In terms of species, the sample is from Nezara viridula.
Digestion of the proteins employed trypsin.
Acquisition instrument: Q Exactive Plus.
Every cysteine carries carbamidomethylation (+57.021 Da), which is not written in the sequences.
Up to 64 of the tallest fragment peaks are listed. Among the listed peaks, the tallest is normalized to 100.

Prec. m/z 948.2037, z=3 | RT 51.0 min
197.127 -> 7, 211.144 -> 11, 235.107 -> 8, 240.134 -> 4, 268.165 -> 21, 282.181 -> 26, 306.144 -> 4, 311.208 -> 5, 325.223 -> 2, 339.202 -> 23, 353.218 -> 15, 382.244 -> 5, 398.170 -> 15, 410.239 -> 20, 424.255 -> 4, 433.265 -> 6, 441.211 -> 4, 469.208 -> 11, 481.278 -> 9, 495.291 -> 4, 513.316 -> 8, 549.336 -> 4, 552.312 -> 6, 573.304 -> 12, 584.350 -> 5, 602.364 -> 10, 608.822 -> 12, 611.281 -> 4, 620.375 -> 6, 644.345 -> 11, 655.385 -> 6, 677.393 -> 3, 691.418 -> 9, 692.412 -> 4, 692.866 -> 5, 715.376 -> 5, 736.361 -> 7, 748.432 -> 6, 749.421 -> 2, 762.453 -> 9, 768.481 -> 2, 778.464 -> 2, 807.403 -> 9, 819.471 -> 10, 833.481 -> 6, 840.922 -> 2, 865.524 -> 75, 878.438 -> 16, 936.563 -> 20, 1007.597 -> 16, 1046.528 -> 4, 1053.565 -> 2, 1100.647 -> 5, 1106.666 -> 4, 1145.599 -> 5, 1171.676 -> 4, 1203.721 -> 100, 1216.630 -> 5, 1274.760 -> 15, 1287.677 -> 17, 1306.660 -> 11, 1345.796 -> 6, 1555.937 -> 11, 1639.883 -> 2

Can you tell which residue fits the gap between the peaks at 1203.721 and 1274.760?
The spacing of 71.039 matches alanine (A), whose residue mass is 71.037.

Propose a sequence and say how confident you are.
1) YAYAPAVAAPAVAAPLAAPVAAPLAAPVAAR [99%]

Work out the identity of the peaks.
1203.721 y13; 865.524 y9; 282.181 int(APL); 339.202 int(APAV); 268.165 int(PAV); 936.563 y10; 410.239 int(PAVAA); 1287.677 b14; 878.438 b9; 1007.597 y11; 398.170 b3; 353.218 int(AAPL); 1274.760 y14; 469.208 b4; 1555.937 y17; 211.144 int(PL); 602.364 y13^2; 807.403 b8; 513.316 y5; 235.107 b2; 736.361 b7; 197.127 int(PV); 655.385 y7; 1345.796 y15; 433.265 y9^2; 584.350 y6; 1216.630 b13; 1145.599 b12; 240.134 int(APA); 1106.666 y12; 441.211 a4; 549.336 int(PLAAPV); 1046.528 b11; 306.144 int(AYA); 1639.883 b18; 778.464 y17^2

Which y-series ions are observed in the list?
y5, y6, y7, y9, y10, y11, y12, y13, y14, y15 and y17.

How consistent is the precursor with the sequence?
The theoretical m/z is 948.2041, which gives an error of -0.4 ppm.

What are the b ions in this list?
b2, b3, b4, b7, b8, b9, b11, b12, b13, b14 and b18.